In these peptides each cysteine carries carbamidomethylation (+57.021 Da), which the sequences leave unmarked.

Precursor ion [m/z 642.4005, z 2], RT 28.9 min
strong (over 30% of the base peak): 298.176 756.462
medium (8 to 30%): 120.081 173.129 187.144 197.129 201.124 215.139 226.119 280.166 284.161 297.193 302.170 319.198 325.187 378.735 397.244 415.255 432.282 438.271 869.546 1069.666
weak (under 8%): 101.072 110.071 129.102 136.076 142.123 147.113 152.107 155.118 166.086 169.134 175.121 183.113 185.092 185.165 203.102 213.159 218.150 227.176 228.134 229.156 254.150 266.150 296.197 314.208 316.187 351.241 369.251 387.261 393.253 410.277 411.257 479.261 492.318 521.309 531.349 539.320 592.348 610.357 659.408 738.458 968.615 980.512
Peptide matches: {"LTTVLPGAVLTAK": 0.99}
Modified residues: none
Monoisotopic mass: 1282.7860 Da
Error: +0.3 ppm
Protein: SRS34A (BN1205_018330, A0A0F7V1Z5)
Position in protein: 83-95
Order not shown by the fragments: L1-T2, G7-A8
Interpreted peaks:
mz,ion
756.462,y_8
298.176,b_3-18
869.546,y_9
325.187,internal PGAV
201.124,y_2-17
397.244,b_4-18
187.144,a_2
378.735,y_8^2
197.129,b_2-18
438.271,internal PGAVL
432.282,y_4
215.139,b_2
226.119,internal PGA
319.198,y_3
415.255,b_4
302.170,y_3-17
1069.666,y_11
129.102,y_1-18
316.187,b_3
185.092,internal TT-18
659.408,y_7
539.320,internal PGAVLT
387.261,a_4
968.615,y_10
738.458,y_8-18
147.113,y_1
531.349,y_5
296.197,internal TVL-18
213.159,internal VL
314.208,internal TVL
218.150,y_2
228.134,internal GAV
185.165,internal VL-28
203.102,internal TT

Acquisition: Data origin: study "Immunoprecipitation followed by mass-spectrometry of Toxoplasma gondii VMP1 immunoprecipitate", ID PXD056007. The specimen is from Toxoplasma gondii RH. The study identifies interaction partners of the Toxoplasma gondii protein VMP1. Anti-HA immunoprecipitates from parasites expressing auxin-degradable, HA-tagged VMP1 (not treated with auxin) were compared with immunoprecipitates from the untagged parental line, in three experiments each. Sample details: strain: RH TIR1; material: tachyzoites grown in human foreskin fibroblasts; genotype: VMP1 auxin-inducible degron, HA-tagged; treatment: no auxin (IAA); time: 48 h post-infection; extract: anti-HA immunoprecipitate. Cleaved with trypsin. The fragmentation method was HCD, and the measurements were made on Q Exactive HF.